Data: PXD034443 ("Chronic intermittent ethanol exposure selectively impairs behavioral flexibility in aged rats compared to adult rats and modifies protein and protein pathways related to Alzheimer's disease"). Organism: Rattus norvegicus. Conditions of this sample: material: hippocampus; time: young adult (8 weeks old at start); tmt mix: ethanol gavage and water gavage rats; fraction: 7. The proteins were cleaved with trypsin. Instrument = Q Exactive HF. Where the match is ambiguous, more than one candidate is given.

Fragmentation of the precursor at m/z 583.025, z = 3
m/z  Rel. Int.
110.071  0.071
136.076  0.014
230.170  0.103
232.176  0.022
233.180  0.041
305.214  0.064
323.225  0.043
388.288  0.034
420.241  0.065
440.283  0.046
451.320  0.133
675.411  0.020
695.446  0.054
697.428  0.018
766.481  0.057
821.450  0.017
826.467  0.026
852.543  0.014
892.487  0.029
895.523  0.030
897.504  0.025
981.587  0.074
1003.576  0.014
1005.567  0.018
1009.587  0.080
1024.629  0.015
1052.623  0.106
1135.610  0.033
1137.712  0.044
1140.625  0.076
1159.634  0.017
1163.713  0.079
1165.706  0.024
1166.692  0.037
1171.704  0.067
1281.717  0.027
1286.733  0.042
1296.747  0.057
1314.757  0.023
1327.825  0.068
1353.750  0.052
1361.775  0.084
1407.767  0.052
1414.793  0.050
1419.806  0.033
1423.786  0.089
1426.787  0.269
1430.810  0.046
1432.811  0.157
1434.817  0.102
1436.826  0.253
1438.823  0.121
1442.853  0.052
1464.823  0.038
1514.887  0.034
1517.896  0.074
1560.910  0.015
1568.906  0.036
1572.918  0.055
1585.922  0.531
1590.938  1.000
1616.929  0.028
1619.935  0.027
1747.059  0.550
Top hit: [+304.2071]-DK[+304.2071]EALMK[+304.2071], good
Formula: C59[13C]21H138N12[15N]6O21S; Monoisotopic mass: 1746.0531 Da; Matched intensity: 24%; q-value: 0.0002; From protein: Myb-binding protein 1A (Mybbp1a, O35821); Position in protein: 150-156; Neutral mass: 1746.053 Da; Residues the ladder does not order: none
Peaks accounted for:
451.320  y1
695.446  y3
766.481  y4
895.523  y5
1327.825  y6
420.241  b1
852.543  b2
981.587  b3
1052.623  b4
1165.706  b5
1296.747  b6
1024.629  a4
1137.712  a5
1747.059  prec
305.214  whole tag